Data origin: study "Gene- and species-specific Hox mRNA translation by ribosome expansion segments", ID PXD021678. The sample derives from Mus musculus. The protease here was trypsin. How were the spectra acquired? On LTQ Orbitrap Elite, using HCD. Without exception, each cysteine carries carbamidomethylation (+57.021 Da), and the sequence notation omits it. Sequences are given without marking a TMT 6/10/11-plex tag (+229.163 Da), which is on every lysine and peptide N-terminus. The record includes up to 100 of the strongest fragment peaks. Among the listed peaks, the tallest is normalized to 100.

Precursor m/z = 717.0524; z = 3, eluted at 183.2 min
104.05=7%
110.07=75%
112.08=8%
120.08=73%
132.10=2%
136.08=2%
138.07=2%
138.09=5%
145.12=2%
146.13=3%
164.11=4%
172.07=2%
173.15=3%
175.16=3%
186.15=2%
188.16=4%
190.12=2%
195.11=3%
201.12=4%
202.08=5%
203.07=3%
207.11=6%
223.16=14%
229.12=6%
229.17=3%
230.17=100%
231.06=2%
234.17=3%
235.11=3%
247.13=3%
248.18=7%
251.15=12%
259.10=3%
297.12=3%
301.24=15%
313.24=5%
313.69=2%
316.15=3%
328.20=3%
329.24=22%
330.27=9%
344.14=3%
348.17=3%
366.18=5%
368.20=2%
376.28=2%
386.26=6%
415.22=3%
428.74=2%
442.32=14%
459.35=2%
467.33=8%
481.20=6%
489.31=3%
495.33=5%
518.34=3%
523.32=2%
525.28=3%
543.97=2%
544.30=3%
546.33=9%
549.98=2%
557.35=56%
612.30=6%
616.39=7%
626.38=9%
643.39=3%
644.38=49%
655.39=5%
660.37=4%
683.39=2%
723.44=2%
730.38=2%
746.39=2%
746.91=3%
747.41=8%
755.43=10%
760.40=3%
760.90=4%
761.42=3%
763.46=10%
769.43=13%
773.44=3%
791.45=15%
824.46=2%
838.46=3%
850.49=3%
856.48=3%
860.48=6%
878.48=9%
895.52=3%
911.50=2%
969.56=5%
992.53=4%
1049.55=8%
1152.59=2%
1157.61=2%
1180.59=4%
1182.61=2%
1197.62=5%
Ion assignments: 132.10 [y1] | 247.13 [y2] | 612.30 [y5] | 969.56 [y6] | 1157.61 [y8] | 329.24 [b1] | 442.32 [b2] | 557.35 [b3] | 644.38 [b4] | 791.45 [b5] | 878.48 [b6] | 992.53 [b7] | 1049.55 [b8] | 1180.59 [b9] | 769.43 [b10^2+] | 229.12 [y2-H2O] | 344.14 [y3-H2O] | 773.44 [b5-H2O] | 860.48 [b6-H2O] | 301.24 [a1] | 616.39 [a4] | 763.46 [a5] | 850.49 [a6] | 1152.59 [a9] | 172.07 [internal NG] | 202.08 [internal SN] | 203.07 [internal DS] | 207.11 [internal SF-CO] | 223.16 [internal HL-CO] | 231.06 [internal DD] | 235.11 [internal SF] | 251.15 [internal HL] | 259.10 [internal SNG] | 316.15 [internal LDS] | 366.18 [internal HLD] | 467.33 [internal KH-CO] | 481.20 [internal HLDD] | 489.31 [internal MK] | 495.33 [internal KH] | 546.33 [internal GMK] | 660.37 [internal NGMK] | 683.39 [internal GMKH] | 723.44 [internal KHLD] | 104.05 [imm M] | 110.07 [imm H] | 120.08 [imm F] | 230.17 [intact tag]
Match: VLDSFSNGMKHLDDL, very strong, 99%
PTMs: only the fixed ones | Formula: C89[13C]8H155N21[15N]2O29S | Calculated mass: 2148.1291 Da | Mass error: +2.9 ppm | Cleavages seen: 12 of 14 | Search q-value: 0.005 | Source protein: Hemoglobin subunit beta (HBB, P02070) | Position in protein: 66-80 | Precursor neutral mass: 2148.135 Da